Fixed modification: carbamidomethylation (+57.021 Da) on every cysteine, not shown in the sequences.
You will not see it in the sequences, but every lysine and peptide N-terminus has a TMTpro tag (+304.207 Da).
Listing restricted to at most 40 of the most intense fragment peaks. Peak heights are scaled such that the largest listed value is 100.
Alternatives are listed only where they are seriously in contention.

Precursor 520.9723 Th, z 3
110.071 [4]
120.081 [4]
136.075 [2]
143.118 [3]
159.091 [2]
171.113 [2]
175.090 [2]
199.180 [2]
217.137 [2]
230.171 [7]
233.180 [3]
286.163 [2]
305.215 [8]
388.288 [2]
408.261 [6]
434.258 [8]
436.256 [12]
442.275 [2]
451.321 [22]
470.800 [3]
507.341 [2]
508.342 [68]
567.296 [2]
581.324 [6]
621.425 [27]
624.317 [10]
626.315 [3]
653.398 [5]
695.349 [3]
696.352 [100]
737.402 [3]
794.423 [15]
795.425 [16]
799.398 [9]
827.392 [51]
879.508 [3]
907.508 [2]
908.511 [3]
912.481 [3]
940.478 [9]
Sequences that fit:
1. EFDMILGK | confident
PTMs: only the fixed ones | Elemental formula: C59[13C]14H119N11[15N]4O19S | Calculated monoisotopic mass: 1559.8878 Da | Error: +4.6 ppm | Share of listed intensity explained: 73% | Bond coverage: 7 of 7 | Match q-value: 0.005 | Protein match: Nuclear pore complex protein Nup93 (NUP93, Q8N1F7) | Location: 579-586 | Order taken from the database: none
Interpreted peaks: 696.352 -> b3, 508.342 -> y2, 827.392 -> b4, 621.425 -> y3, 451.321 -> y1, 799.398 -> a4, 940.478 -> b5, 434.258 -> b1, 305.215 -> whole tag, 581.324 -> b2, 120.081 -> imm(F), 912.481 -> a5, 143.118 -> internal LG-CO, 171.113 -> internal LG

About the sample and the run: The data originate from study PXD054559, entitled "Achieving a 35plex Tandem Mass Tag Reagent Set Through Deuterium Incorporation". The sample derives from Homo sapiens. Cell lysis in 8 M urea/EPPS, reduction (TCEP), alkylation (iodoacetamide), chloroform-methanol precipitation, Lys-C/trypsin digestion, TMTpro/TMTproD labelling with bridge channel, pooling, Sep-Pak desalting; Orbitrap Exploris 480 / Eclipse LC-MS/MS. Conditions of this sample: material: cells. Digestion was done with trypsin. For these spectra the fragmentation method was HCD.